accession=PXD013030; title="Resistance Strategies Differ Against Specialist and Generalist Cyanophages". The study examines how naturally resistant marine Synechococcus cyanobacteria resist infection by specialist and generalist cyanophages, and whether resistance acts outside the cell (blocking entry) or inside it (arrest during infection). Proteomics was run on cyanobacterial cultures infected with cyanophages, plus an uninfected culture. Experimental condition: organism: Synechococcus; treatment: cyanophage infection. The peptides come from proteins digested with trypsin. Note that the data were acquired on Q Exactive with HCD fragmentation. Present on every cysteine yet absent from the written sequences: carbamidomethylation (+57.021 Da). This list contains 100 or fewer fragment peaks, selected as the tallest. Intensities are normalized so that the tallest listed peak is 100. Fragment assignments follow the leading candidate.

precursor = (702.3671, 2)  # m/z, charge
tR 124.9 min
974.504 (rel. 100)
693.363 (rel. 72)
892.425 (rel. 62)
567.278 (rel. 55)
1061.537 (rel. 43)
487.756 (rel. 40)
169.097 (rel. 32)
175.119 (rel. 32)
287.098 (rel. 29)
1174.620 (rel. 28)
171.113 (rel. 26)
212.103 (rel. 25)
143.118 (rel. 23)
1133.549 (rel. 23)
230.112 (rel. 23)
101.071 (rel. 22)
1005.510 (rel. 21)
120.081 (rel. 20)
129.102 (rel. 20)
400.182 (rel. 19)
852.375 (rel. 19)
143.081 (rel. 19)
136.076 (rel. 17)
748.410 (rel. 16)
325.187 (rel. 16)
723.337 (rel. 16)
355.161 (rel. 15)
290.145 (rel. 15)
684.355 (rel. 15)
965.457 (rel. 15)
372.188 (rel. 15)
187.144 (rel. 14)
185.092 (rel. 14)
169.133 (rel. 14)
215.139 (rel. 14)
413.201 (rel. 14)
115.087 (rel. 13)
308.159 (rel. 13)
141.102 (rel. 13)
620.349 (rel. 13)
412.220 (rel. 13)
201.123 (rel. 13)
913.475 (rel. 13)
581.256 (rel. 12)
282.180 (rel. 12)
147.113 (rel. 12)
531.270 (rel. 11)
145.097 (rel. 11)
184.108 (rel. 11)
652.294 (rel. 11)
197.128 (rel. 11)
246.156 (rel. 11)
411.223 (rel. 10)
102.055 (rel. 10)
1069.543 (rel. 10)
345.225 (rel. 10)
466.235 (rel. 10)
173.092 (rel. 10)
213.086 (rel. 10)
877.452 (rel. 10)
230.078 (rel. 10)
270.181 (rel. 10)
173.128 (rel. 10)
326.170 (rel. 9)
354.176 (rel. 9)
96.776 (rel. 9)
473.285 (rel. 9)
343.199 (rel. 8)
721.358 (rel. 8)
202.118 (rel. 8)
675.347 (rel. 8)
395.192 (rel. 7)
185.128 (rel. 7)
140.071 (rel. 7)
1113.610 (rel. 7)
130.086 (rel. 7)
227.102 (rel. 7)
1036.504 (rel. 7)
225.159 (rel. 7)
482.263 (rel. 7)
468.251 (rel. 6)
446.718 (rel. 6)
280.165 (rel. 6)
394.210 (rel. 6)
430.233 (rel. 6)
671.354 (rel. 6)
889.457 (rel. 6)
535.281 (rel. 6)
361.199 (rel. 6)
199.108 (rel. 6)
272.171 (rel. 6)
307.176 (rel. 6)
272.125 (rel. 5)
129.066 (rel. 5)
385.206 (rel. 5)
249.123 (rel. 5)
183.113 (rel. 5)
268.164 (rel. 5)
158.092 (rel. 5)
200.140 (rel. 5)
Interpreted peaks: 101.07 a1; 102.06 imm E; 120.08 imm F; 158.09 y1-NH3; 175.12 y1; 202.12 a2; 212.10 b2-H2O; 213.09 b2-NH3; 230.11 b2; 246.16 y2; 325.19 b3-H2O; 326.17 b3-NH3; 343.20 b3; 345.23 y3; 355.16 int(PEQ); 412.22 b4-H2O; 413.20 b4-NH3; 430.23 b4; 473.29 y4; 487.76 y8++; 531.27 y9++; 620.35 y5; 693.36 precursor-H2O++; 748.41 y6; 877.45 y7; 974.50 y8; 1061.54 y9; 1174.62 y10
Sequences that fit: {"QTLSPEQFQVAR": "very high"}
Mods: none | Monoisotopic mass: 1402.7205 Da | Mass error: -0.6 ppm | Matched intensity: 40% | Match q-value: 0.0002 | Precursor neutral mass: 1402.720 Da | Stretches of unproven order: Q1-T2